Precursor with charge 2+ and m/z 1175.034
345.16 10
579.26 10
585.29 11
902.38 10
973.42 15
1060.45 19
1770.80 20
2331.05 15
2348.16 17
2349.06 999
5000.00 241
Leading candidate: ALC(+57.02)FSPDSQVLASASDDC(+57.02)HIR
ID confidence: 90%
Also possible: n/a
Formula: C97H153N29O35S2
Monoisotopic mass: 2348.0525 Da
Intensity explained: 80%
Bonds covered: 6 of 20
Observed mass: 2348.053 Da
What each peak is: y4 = 585.29; y7 = 902.38; y8 = 973.42; y9 = 1060.45; y16 = 1770.80; b3 = 345.16; b5 = 579.26; prec = 2349.06

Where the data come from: Sample origin: Adineta vaga. Sample details: material: whole animal soluble protein extract. The enzyme used for digestion was trypsin. The experiment used timsTOF Pro as its mass spectrometer.